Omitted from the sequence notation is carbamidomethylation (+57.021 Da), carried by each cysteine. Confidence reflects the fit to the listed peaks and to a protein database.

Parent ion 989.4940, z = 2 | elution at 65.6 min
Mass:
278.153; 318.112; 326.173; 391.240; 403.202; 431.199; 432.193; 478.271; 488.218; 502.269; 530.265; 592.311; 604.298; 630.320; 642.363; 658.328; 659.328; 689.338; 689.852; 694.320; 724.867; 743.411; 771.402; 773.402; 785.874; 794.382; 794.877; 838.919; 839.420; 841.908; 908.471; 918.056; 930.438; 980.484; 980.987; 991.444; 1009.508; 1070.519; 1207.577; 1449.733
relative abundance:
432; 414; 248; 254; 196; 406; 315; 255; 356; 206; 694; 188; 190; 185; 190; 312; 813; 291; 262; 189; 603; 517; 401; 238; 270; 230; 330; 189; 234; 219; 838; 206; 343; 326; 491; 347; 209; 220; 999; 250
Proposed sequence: LGMEVAGIHETTFNSIMK (prob. 99%)
Mods: none | Formula: C86H140N22O27S2 | Calculated mass: 1976.9700 Da | Error: +1.8 ppm | Bonds covered: 11 of 17 | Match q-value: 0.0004 | Peptide ends: one end was not made by the enzyme | Stretches of unproven order: L1-M3, E10-F13, M17-K18
Assigned peaks:
- 1207.58: y10
- 908.47: b9
- 530.27: b5
- 724.87: y13^2+
- 743.41: a8
- 980.99: precursor-NH3^2+
- 278.15: y2
- 318.11: int. GME
- 431.20: b4
- 771.40: b8
- 794.88: b15^2+ isotope
- 980.48: precursor-H2O^2+
- 658.33: b7
- 689.34: y12^2+
- 785.87: b15-NH3^2+
- 478.27: y4
- 391.24: y3
- 839.42: y15^2+ isotope
- 794.38: b15^2+
- 1070.52: y9
- 841.91: b16-H2O^2+
- 502.27: a5
- 403.20: a4
- 604.30: y10^2+
- 838.92: y15^2+
- 592.31: y5

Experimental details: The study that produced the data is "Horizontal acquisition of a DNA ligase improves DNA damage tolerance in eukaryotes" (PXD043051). The sample derives from Adineta vaga. Soluble protein extraction by Dounce lysis, dialysis, FASP tryptic digestion, nanoUHPLC (C18 25 cm) on timsTOF Pro (Bruker) nanoLC-MS/MS. Conditions of this sample: material: whole animal soluble protein extract. The digestion used trypsin. Instrument of acquisition: timsTOF Pro.